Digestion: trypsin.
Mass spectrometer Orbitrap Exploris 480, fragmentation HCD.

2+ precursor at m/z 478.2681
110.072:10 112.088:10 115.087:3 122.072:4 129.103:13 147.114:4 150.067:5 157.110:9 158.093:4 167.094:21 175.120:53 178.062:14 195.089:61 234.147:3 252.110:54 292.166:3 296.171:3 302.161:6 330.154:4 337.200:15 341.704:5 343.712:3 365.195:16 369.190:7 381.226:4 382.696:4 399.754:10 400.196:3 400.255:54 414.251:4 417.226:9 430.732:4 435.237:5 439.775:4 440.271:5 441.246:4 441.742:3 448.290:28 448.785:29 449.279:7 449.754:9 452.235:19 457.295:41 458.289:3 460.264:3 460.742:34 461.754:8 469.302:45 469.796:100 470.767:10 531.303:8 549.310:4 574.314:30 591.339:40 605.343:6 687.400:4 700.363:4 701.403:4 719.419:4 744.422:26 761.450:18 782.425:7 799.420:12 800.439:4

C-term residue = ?
Arginine, written R.

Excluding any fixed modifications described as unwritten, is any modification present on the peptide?
No.

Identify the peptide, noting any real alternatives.
GHGIPYRR [firm]

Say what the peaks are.
110.072: H immonium
112.088: R-17 immonium
157.110: y1-18
158.093: y1-17
167.094: a2
175.120: y1
195.089: b2
252.110: b3
296.171: y4(2+)
337.200: a4
365.195: b4
381.226: y6(2+)
382.696: b7-17(2+)
417.226: PYR internal
441.246: y7-17(2+)
449.754: y7(2+)
574.314: y4-17
591.339: y4
687.400: y5-17
744.422: y6-17
761.450: y6

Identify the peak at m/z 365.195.
m/z 365.195 = b4; the first 4 residues (GHGI), charge 1+.

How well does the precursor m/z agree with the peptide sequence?
The theoretical value, m/z 478.2647, yields a relative error of +7.2 ppm.

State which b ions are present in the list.
b2, b3 and b4.

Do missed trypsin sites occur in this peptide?
Uncut after R7; total 1.